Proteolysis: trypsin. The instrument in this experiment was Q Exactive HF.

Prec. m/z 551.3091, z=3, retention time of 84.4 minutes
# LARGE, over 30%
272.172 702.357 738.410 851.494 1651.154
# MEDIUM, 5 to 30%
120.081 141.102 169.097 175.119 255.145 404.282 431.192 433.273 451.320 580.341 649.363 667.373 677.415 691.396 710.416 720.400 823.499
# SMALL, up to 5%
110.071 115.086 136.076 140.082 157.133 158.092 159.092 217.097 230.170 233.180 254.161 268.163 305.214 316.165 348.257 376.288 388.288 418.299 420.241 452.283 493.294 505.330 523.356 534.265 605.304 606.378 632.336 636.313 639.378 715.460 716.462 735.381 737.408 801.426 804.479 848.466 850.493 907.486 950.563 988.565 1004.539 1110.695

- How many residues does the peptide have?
  A total of 12 residues.

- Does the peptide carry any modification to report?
  Yes - a TMTpro tag on the N-terminus.

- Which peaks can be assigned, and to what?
  120.081 [F immonium], 141.102 [int. PA-CO], 158.092 [y1-NH3+], 169.097 [int. PA], 175.119 [y1+], 254.161 [y2-H2O+], 255.145 [y2-NH3+], 268.163 [int. VPA], 272.172 [y2+], 305.214 [whole tag], 316.165 [int. PAF], 431.192 [int. PAFD], 433.273 [b1+], 534.265 [y4+], 580.341 [b2+], 605.304 [y5+], 639.378 [a3+], 649.363 [b3-H2O+], 667.373 [b3+], 702.357 [y6+], 710.416 [a4+], 720.400 [b4-H2O+], 738.410 [b4+], 801.426 [y7+], 823.499 [a5+], 851.494 [b5+], 950.563 [b6+]

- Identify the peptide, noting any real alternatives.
  [TMTpro]-QFSALVPAFDPR
Reliability: very strong, 99%

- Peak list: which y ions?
  y1, y2, y4, y5, y6 and y7.

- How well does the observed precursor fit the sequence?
  Calculated m/z 551.3091 implies an error of 0.0 ppm.